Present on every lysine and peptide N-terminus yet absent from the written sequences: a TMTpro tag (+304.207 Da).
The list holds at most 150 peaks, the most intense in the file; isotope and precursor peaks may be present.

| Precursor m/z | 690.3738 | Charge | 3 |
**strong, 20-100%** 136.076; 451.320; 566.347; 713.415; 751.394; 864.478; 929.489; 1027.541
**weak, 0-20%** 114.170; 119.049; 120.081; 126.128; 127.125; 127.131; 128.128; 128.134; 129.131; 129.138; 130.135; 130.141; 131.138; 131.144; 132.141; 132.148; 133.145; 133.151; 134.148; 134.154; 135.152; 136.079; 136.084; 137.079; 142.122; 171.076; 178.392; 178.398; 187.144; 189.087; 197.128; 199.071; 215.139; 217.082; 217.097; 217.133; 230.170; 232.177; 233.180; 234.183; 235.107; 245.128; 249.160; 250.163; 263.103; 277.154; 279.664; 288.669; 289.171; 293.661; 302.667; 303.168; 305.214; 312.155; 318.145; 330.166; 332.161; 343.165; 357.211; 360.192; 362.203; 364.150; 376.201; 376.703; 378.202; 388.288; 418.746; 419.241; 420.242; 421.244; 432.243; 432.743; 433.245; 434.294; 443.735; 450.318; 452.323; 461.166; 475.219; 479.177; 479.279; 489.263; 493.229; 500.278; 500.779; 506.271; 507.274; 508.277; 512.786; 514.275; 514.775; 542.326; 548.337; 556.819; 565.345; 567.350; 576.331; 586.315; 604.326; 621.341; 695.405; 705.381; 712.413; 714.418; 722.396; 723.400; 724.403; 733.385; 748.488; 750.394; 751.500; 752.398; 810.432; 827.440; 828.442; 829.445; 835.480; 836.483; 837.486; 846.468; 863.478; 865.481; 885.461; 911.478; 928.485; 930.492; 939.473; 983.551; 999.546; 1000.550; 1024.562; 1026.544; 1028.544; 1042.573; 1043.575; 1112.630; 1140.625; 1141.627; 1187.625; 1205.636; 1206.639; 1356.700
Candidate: DSPFIYLTDFDK - very high, 99%
Mods: only the fixed ones; Calculated monoisotopic mass: 2068.1014 Da; Precursor error: -0.9 ppm; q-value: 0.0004; Protein: Transcriptional regulatory protein LGE1 (LGE1, Q02796); Protein positions: 250-261; Organism: Saccharomyces cerevisiae; Observed mass: 2068.100 Da; Residues whose order the peaks leave open: none
Identified fragments: {"451.320": "y(1)+", "566.347": "y(2)+", "713.415": "y(3)+", "357.211": "y(3)++", "828.442": "y(4)+", "929.489": "y(5)+", "1042.573": "y(6)+", "1205.636": "y(7)+", "420.242": "b(1)+", "507.274": "b(2)+", "604.326": "b(3)+", "751.394": "b(4)+", "864.478": "b(5)+", "1027.541": "b(6)+", "1140.625": "b(7)+", "1356.700": "b(9)+", "434.294": "y(1)-NH3+", "548.337": "y(2)-H2O+", "695.405": "y(3)-H2O+", "810.432": "y(4)-H2O+", "911.478": "y(5)-H2O+", "1024.562": "y(6)-H2O+", "512.786": "y(6)-H2O++", "1187.625": "y(7)-H2O+", "489.263": "b(2)-H2O+", "586.315": "b(3)-H2O+", "846.468": "b(5)-H2O+", "479.279": "a(2)+", "576.331": "a(3)+", "723.400": "a(4)+", "836.483": "a(5)+", "999.546": "a(6)+", "1112.630": "a(7)+", "187.144": "int. LT-CO", "189.087": "int. TD-CO", "197.128": "int. LT-H2O", "199.071": "int. TD-H2O", "215.139": "int. LT", "217.082": "int. TD", "217.133": "int. PF-CO", "235.107": "int. DF-CO", "245.128": "int. PF", "249.160": "int. IY-CO", "263.103": "int. DF", "277.154": "int. IY", "312.155": "int. LTD-H2O", "330.166": "int. LTD", "332.161": "int. SPF", "360.192": "int. YLT-H2O", "364.150": "int. TDF", "378.202": "int. YLT", "479.177": "int. TDFD", "493.229": "int. YLTD", "120.081": "imm. F", "136.076": "imm. Y", "305.214": "whole tag", "126.128": "reporter", "127.125": "reporter", "127.131": "reporter", "128.128": "reporter", "128.134": "reporter", "129.131": "reporter", "129.138": "reporter", "130.135": "reporter", "130.141": "reporter", "131.138": "reporter", "131.144": "reporter", "132.141": "reporter", "132.148": "reporter", "133.145": "reporter", "133.151": "reporter", "134.148": "reporter", "134.154": "reporter", "135.152": "reporter", "137.079": "imm. Y iso1", "250.163": "int. IY-CO iso1", "421.244": "b(1)+ iso1", "452.323": "y(1)+ iso1", "508.277": "b(2)+ iso1", "567.350": "y(2)+ iso1", "714.418": "y(3)+ iso1", "724.403": "a(4)+ iso1", "752.398": "b(4)+ iso1", "829.445": "y(4)+ iso1", "837.486": "a(5)+ iso1", "865.481": "b(5)+ iso1", "930.492": "y(5)+ iso1", "1000.550": "a(6)+ iso1", "1028.544": "b(6)+ iso1", "1043.575": "y(6)+ iso1", "1141.627": "b(7)+ iso1", "1206.639": "y(7)+ iso1"}

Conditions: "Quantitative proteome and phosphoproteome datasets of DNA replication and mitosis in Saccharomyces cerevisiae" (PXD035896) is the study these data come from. The biological source of the sample is Saccharomyces cerevisiae. Cells harvested by centrifugation, rinsed with 20% TCA, digested, TMT-labelled and multiplexed; proteome and phosphopeptide-enriched fractions analysed on Orbitrap Fusion Lumos and Orbitrap Eclipse. Sample conditions: strain: W303; material: cells; genotype: wild type; medium: YEPD (yeast extract, peptone, glucose); method: TMT isobaric labelling. The protease here was trypsin. Peptides were fragmented with HCD.